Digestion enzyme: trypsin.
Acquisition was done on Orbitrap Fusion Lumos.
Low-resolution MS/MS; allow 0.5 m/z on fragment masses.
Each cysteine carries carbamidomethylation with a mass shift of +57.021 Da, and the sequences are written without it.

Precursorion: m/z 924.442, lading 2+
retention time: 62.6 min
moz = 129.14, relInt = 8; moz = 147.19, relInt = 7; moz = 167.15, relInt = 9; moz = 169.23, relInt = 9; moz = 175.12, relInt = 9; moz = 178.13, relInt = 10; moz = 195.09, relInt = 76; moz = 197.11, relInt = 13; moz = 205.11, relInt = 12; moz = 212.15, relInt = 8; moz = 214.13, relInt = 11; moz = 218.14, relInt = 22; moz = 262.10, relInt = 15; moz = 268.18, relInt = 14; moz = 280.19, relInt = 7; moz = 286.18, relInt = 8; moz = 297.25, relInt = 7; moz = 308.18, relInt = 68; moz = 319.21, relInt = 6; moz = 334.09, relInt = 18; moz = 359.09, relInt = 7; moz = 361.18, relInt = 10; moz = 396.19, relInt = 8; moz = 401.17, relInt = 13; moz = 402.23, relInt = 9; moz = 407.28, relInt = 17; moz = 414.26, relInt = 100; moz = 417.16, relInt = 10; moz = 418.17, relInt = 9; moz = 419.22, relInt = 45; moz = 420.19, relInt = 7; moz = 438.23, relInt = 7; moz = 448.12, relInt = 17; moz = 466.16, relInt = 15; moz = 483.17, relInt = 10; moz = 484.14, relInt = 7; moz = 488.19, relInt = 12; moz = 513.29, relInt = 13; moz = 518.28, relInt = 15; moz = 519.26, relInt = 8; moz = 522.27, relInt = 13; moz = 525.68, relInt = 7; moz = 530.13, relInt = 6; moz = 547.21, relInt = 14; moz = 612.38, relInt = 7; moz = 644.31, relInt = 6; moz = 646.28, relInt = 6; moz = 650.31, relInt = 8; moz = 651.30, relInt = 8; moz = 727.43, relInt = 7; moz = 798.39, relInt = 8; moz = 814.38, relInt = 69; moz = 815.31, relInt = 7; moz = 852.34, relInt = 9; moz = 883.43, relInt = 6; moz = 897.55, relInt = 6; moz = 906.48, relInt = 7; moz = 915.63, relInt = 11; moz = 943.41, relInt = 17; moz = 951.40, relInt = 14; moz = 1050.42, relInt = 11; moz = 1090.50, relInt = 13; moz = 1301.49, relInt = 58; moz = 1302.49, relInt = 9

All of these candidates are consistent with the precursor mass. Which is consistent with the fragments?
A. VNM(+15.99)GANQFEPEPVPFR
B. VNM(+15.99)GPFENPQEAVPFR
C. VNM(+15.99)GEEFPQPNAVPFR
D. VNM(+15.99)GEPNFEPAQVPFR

Select D (VNM(+15.99)GEPNFEPAQVPFR). Number of matched b and y ions: 6 for A, 7 for B, 10 for C and 14 for D.

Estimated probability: 99%
Peaks accounted for: {"175.12": "y1", "197.11": "b2-NH3", "214.13": "b2", "361.18": "b3", "401.17": "y3-H2O or b4-NH3", "418.17": "b4", "419.22": "y3", "420.19": "y3 M+1", "518.28": "y4", "530.13": "b5-NH3", "547.21": "b5", "644.31": "b6", "646.28": "y5", "651.30": "y11(2+)", "814.38": "y7", "815.31": "y7 M+1", "915.63": "parent-H2O(2+)", "943.41": "y8", "1090.50": "y9", "1301.49": "y11", "1302.49": "y11 M+1"}